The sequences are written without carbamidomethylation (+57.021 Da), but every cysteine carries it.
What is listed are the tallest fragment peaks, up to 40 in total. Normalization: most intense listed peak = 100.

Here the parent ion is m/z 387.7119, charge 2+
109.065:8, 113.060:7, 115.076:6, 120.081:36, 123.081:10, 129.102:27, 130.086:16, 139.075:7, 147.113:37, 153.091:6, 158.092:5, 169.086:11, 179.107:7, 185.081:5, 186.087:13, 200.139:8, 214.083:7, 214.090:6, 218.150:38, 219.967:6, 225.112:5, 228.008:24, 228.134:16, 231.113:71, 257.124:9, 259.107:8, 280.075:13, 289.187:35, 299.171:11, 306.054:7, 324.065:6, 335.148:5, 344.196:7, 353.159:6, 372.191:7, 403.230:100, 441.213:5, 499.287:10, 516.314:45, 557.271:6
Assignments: y1-H2O = 129.10; y1-NH3 = 130.09; y1 = 147.11; int(NA-CO) = 158.09; int(NA) = 186.09; y2-H2O = 200.14; y2 = 218.15; int(NI) = 228.13; int(NAA) = 257.12; y3 = 289.19; int(INA) = 299.17; y7^2 = 344.20; b4 = 372.19; y4 = 403.23; y5-NH3 = 499.29; y5 = 516.31; b6 = 557.27
Best candidate: SGNINAAK - probable
Modified residues: none | Monoisotopic mass: 773.4032 Da | Precursor mass error: +7.8 ppm | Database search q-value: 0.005 | Termini: one end was not made by the enzyme | Residues whose order the peaks leave open: G2-N3

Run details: Organism of origin: Homo sapiens. Recorded for this sample: strain: U2OS; material: cell lysate pull-down (bound fraction); extract: nanotrap immunoprecipitation. The enzyme used for digestion was trypsin. Instrument for these spectra: Q Exactive HF. The software merged each recognised isotope cluster into one peak at charge 1.